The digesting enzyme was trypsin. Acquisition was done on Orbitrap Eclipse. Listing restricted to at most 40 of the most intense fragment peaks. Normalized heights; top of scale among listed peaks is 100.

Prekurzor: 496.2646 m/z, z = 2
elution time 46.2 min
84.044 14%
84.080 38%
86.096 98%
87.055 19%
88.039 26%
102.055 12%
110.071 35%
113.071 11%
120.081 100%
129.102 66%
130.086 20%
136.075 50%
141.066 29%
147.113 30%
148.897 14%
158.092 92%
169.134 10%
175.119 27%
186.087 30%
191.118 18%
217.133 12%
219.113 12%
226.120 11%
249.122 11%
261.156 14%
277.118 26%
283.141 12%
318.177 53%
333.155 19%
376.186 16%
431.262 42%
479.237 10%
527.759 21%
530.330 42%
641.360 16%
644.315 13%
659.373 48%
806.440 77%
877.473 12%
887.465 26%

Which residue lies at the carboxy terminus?
Lysine, i.e. K.

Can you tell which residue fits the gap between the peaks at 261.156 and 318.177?
It works out to 57.021, which fits glycine (G) (residue mass 57.021).

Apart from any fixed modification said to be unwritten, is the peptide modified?
Nope.

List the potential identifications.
{"NAFEVLGNK": 0.99}

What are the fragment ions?
ion	m/z
immonium F	120.081
immonium L/I	86.096
a2	158.092
y7	806.440
y1-H2O	129.102
y3	318.177
y6	659.373
y4	431.262
y5	530.330
immonium K-NH3	84.080
y1	147.113
b2	186.087
int FE	277.118
y1-NH3	130.086
a1	87.055
b3	333.155
int AF-CO	191.118
y6-H2O	641.360
int FEV	376.186
immonium E-H2O	84.044
y2	261.156
immonium E	102.055
y8	877.473
int AF	219.113
int FE-CO	249.122

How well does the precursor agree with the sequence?
Using the theoretical m/z of 496.2640, one obtains an error of +1.2 ppm.

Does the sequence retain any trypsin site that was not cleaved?
It has none.

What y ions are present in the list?
y1, y2, y3, y4, y5, y6, y7 and y8.